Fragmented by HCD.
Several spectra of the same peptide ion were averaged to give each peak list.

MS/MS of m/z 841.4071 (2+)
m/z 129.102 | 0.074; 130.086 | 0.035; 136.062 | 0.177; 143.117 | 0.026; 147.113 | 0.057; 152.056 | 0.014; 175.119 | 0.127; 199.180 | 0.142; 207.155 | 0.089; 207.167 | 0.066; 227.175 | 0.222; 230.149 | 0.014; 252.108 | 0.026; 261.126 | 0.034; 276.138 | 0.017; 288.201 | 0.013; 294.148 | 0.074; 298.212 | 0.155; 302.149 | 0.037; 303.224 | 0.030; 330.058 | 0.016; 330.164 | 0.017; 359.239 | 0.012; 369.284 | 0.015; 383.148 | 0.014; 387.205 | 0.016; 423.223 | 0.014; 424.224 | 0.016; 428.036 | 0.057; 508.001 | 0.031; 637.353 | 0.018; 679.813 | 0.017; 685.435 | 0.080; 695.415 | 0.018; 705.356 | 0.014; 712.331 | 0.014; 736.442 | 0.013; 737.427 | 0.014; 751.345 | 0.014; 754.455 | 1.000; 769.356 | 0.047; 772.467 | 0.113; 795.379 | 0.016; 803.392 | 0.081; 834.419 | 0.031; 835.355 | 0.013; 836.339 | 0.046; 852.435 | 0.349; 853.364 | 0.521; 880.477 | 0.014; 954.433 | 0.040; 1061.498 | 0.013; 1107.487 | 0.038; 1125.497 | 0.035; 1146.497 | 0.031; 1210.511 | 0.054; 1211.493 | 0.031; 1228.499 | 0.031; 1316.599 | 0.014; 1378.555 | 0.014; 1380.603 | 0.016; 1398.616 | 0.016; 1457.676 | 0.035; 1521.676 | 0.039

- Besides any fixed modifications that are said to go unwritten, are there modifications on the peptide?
  Yes, it is modified: carbamidomethylation on C5 and oxidation on M15.

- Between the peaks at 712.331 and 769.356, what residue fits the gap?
  That is a gap of 57.025, so it matches glycine (G) (residue mass 57.021).

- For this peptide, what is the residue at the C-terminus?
  Lysine (K).

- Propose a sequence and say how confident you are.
  ILAVC(cam)GNGQGSSMIM(ox)K (confidence 95%)

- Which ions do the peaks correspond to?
  227.175 b2 | 298.212 b3 | 199.180 a2 | 129.102 y1-18 | 294.148 y2 | 147.113 y1 | 769.356 y7 | 954.433 y9 | 1107.487 y11-18 | 130.086 y1-17 | 1125.497 y11 | 276.138 y2-18 | 230.149 y2-64 | 705.356 y7-64 | 751.345 y7-18 | 712.331 y6 | 1061.498 y11-64

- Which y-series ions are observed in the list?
  y1, y2, y6, y7, y9 and y11.